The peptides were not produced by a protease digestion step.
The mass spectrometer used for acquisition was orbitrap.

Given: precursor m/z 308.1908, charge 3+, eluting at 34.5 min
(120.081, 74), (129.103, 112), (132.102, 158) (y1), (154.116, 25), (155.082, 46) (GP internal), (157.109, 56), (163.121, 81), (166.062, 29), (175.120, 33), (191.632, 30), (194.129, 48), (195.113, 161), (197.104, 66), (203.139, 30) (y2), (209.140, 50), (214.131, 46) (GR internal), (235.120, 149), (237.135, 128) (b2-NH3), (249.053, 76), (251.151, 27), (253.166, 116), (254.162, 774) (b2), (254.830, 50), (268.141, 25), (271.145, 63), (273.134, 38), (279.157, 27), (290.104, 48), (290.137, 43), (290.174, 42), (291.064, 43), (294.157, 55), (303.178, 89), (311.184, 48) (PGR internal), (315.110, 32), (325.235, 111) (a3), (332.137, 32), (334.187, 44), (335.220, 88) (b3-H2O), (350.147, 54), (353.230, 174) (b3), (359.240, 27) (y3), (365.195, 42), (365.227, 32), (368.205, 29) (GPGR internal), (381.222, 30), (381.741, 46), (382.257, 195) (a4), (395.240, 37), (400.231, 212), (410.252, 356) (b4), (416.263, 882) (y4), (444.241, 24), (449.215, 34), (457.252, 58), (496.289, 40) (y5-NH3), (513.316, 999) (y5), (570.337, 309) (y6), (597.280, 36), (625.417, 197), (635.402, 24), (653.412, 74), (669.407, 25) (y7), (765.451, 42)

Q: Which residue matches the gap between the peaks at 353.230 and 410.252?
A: That is a gap of 57.022, so it matches glycine (G) (residue mass 57.021).

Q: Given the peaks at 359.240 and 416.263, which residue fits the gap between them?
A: Spacing 57.023 -> glycine (G), residue mass 57.021.

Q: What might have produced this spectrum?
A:
* RPVGPGRAL (99%)

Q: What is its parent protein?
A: Polynucleotide 5'-hydroxyl-kinase NOL9 (NOL9, Q5SY16), residues 117 to 125.

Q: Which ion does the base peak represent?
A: m/z 513.316 = y5; the last 5 residues (PGRAL), charge 1+.

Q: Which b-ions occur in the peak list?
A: b2, b3 and b4.

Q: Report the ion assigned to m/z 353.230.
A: The annotation at m/z 353.230 is b3, which stands for the first 3 residues (RPV), charge 1+.